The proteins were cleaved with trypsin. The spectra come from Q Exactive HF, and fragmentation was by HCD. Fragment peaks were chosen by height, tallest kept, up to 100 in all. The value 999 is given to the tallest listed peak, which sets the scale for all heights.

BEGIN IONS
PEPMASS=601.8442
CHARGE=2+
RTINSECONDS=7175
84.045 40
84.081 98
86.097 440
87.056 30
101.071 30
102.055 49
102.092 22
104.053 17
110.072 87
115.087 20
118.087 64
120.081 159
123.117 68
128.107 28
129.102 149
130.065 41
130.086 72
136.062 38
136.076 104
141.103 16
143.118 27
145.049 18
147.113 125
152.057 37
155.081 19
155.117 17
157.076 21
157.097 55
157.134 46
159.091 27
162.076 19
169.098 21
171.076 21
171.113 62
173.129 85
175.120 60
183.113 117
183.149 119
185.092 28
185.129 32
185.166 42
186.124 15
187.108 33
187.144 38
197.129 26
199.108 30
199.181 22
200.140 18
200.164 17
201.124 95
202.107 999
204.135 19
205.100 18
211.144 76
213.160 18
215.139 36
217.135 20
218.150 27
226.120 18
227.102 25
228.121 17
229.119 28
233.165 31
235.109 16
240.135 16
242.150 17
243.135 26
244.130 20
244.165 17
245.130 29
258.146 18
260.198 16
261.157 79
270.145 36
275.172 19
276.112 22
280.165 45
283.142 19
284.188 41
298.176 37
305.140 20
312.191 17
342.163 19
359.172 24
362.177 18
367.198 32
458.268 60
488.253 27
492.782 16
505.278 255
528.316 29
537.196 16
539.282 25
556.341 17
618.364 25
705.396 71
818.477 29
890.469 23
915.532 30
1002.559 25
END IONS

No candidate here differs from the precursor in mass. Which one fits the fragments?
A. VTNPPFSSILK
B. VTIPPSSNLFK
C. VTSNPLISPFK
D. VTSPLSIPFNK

Best fit: D

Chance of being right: 99%
Assigned peaks:
| m/z | ion |
|---|---|
| 86.097 | imm. L/I |
| 505.278 | y(4) |
| 120.081 | imm. F |
| 129.102 | y(1)-H2O |
| 147.113 | y(1) |
| 183.113 | b(2)-H2O |
| 84.081 | imm. K-NH3 |
| 201.124 | b(2) |
| 173.129 | a(2) |
| 261.157 | y(2) |
| 130.086 | y(1)-NH3 |
| 705.396 | y(6) |
| 458.268 | y(8)(2+) |
| 280.165 | int(SPL-H2O) |
| 298.176 | int(SPL) |
| 270.145 | b(3)-H2O |
| 367.198 | b(4)-H2O |
| 87.056 | imm. N |
| 915.532 | y(8) |
| 818.477 | y(7) |
| 488.253 | y(4)-NH3 |
| 1002.559 | y(9) |
| 618.364 | y(5) |
| 359.172 | int(PFN) |
| 244.130 | y(2)-NH3 |
| 492.782 | y(9)-H2O(2+) |